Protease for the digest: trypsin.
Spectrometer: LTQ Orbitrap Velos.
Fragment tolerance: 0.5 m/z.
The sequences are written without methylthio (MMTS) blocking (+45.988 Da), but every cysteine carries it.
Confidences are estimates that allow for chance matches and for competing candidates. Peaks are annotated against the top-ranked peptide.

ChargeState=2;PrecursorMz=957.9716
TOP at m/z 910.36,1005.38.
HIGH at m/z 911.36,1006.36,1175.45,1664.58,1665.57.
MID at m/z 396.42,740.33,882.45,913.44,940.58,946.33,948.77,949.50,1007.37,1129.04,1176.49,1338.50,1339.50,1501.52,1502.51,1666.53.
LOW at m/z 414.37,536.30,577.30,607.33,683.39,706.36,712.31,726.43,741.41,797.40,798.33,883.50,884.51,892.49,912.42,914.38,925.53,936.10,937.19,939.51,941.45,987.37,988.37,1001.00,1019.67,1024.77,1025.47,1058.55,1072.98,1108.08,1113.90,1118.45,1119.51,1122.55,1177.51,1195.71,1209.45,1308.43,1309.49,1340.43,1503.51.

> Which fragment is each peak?
mz,ion
536.30,y5
607.33,y6 +A
706.36,y7 +V
1005.38,y10 +PMA
1118.45,y11 +I
1175.45,y12 +G
1338.50,y13 +Y
1501.52,y14 +Y
1664.58,y15 +Y
577.30,b4
740.33,b5 +Y
797.40,b6 +G
910.36,b7 +I
1209.45,b10 +PMA
1308.43,b11 +V
987.37,y10-H2O
988.37,y10-NH3
892.49,b7-H2O
712.31,a5
882.45,a7
948.77,parent-H2O^2
741.41,b5 isotope
798.33,b6 isotope
911.36,b7 isotope
1006.36,y10 isotope
1119.51,y11 isotope
1176.49,y12 isotope
1309.49,b11 isotope
1339.50,y13 isotope
1502.51,y14 isotope
1665.57,y15 isotope

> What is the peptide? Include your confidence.
HLYYYGIPMAVATSNSK
How sure: 99%

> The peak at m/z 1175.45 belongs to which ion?
That's y12 at m/z 1175.45, in other words the last 12 residues (GIPMAVATSNSK), charge 1+.

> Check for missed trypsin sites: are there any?
No missed cleavages.